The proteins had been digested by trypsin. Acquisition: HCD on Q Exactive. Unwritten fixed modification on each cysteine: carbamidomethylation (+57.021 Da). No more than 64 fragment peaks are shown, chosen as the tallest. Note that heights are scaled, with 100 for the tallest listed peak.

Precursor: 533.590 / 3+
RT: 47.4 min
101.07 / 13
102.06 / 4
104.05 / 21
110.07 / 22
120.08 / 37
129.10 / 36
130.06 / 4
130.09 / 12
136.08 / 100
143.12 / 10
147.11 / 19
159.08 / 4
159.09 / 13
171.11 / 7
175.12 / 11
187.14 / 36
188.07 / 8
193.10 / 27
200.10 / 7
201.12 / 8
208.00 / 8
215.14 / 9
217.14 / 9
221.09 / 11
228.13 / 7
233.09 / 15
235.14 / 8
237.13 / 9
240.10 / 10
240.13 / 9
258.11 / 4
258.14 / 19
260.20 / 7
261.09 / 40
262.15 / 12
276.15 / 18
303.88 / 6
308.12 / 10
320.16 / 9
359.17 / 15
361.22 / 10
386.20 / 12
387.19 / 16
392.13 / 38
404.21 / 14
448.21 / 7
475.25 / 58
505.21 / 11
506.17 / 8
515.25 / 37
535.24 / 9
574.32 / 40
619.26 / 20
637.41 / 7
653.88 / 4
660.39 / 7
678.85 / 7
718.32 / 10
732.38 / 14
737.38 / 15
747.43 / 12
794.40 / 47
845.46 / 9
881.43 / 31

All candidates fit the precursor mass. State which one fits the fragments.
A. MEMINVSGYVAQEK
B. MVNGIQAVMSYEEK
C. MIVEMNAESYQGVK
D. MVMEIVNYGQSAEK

Candidate A.

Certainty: confident
Peak identities: 147.11 is y1, 276.15 is y2, 404.21 is y3, 475.25 is y4, 574.32 is y5, 737.38 is y6, 794.40 is y7, 881.43 is y8, 261.09 is b2, 392.13 is b3, 505.21 is b4, 619.26 is b5, 718.32 is b6, 129.10 is y1-H2O, 130.09 is y1-NH3, 258.14 is y2-H2O, 386.20 is y3-H2O, 387.19 is y3-NH3, 233.09 is a2, 143.12 is internal VA-CO, 171.11 is internal VA, 193.10 is internal GY-CO, 200.10 is internal AQ, 221.09 is internal GY, 228.13 is internal IN, 240.10 is internal QE-H2O, 258.11 is internal QE, 308.12 is internal SGY, 320.16 is internal GYV, 359.17 is internal MIN, 101.07 is immonium Q, 102.06 is immonium E, 104.05 is immonium M, 136.08 is immonium Y